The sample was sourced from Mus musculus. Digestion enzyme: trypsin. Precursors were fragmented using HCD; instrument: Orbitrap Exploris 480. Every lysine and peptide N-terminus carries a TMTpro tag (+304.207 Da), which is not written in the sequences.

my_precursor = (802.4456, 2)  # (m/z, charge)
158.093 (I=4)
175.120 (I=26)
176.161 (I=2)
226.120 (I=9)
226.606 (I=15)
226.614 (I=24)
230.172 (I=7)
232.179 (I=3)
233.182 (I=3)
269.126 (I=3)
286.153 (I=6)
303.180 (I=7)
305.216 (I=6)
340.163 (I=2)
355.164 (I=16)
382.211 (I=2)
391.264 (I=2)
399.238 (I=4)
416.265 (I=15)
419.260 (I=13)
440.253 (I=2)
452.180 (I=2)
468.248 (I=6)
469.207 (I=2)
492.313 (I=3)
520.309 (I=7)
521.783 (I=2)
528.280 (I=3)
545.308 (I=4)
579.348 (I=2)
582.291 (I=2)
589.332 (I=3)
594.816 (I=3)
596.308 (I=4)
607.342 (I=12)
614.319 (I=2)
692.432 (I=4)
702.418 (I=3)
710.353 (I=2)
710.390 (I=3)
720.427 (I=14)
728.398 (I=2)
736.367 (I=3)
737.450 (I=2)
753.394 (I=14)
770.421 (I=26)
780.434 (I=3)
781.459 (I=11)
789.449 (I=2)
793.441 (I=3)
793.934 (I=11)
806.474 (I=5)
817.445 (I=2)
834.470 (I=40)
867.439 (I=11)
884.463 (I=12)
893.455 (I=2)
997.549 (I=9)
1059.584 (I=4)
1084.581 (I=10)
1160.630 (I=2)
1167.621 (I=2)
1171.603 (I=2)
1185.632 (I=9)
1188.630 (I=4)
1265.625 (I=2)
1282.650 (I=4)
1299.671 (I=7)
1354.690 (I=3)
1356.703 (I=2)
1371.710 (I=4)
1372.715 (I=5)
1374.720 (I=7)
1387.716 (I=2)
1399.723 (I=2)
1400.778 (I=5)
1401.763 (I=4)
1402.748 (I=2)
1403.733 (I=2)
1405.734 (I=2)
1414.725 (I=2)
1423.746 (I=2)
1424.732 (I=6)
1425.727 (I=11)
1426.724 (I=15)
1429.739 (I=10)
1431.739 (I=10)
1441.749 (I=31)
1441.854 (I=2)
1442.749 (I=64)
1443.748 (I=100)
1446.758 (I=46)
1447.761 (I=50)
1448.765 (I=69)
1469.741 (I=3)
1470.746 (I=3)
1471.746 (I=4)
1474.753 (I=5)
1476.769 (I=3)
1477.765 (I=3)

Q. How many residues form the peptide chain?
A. Peptide length = 11 residues.

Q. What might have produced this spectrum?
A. NTSLNPQELQR
Confidence: confident, 99%

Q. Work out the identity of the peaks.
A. {"b5+": 834.470, "y1+": 175.120, "y6+": 770.421, "internal PQE": 355.164, "y3+": 416.265, "y6-NH3+": 753.394, "b4+": 720.427, "b1+": 419.260, "b3+": 607.342, "y7+": 884.463, "precursor-NH3++": 793.934, "y7-NH3+": 867.439, "y9+": 1084.581, "y10+": 1185.632, "y8+": 997.549, "b2+": 520.309, "y2+": 303.180, "y2-NH3+": 286.153, "internal PQEL": 468.248, "intact tag": 305.216, "a5+": 806.474, "y4+": 545.308, "y1-NH3+": 158.093, "y3-NH3+": 399.238, "internal PQELQ": 596.308, "b8+": 1188.630, "b7+": 1059.584, "a4+": 692.432, "b3-H2O+": 589.332, "b4-H2O+": 702.418, "precursor-H2O++": 793.441, "a2+": 492.313, "y4-NH3+": 528.280, "a1+": 391.264, "y10-H2O+": 1167.621, "b8-NH3+": 1171.603, "a8+": 1160.630, "a3+": 579.348, "b5-NH3+": 817.445, "internal NPQE": 469.207, "internal NPQ": 340.163}